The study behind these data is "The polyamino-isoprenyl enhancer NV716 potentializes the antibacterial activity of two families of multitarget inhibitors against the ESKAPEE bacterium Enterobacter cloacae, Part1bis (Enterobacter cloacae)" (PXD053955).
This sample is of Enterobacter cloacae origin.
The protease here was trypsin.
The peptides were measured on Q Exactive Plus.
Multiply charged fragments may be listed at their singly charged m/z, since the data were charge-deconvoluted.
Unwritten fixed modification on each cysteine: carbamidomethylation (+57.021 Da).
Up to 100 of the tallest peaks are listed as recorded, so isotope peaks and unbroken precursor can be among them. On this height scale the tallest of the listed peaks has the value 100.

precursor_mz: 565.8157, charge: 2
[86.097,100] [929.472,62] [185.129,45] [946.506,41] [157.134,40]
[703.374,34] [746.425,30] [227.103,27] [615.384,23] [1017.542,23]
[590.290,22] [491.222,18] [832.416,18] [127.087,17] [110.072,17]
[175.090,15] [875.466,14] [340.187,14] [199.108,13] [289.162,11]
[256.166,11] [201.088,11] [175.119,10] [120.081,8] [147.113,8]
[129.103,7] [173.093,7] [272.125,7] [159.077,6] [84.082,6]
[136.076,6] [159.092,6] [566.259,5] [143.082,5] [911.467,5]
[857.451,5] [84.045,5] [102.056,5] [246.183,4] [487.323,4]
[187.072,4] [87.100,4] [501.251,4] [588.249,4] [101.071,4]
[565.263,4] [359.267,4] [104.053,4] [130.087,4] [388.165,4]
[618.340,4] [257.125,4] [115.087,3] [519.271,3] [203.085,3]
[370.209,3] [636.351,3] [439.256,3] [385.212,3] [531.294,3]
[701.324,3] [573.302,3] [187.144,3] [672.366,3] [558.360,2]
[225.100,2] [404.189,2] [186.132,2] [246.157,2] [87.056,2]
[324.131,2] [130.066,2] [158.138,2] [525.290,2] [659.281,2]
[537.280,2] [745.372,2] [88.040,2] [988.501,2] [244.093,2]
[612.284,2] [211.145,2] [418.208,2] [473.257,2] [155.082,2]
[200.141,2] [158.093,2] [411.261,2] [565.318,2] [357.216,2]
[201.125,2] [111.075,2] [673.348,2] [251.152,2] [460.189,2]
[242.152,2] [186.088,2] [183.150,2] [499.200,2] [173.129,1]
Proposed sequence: IAAEMGAQIVK, 99%
Formula: C49H87N13O15S
Calculated mass: 1129.6165 Da
Intensity explained: 59%
Bond coverage: 10 of 10
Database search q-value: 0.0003
Source protein: 3-hydroxy-5-phosphonooxypentane-2,4-dione thiolase (lsrF, A0A7H8UDP2)
Protein's organism: Enterobacter cloacae
Precursor neutral mass: 1129.617 Da
Ion assignments:
| m/z | ion |
|---|---|
| 84.045 | imm E-H2O |
| 84.082 | imm K-NH3 |
| 86.097 | imm L/I |
| 87.100 | imm L/I M+1 |
| 101.071 | imm Q |
| 102.056 | imm E |
| 104.053 | imm M |
| 115.087 | internal AA-CO |
| 129.103 | y1-H2O |
| 130.087 | y1-NH3 |
| 143.082 | internal AA |
| 147.113 | y1 |
| 157.134 | a2 |
| 158.138 | a2 M+1 |
| 173.093 | internal AE-CO |
| 185.129 | b2 |
| 186.132 | b2 M+1 |
| 201.088 | internal AE |
| 242.152 | internal QI |
| 246.183 | y2 |
| 256.166 | b3 |
| 257.125 | internal GAQ |
| 272.125 | internal AAE |
| 357.216 | a4 |
| 359.267 | y3 |
| 370.209 | internal GAQI |
| 385.212 | b4 |
| 388.165 | internal MGAQ |
| 487.323 | y4 |
| 558.360 | y5 |
| 615.384 | y6 |
| 746.425 | y7 |
| 857.451 | y8-H2O |
| 875.466 | y8 |
| 929.472 | y9-NH3 |
| 946.506 | y9 |
| 1017.542 | y10 |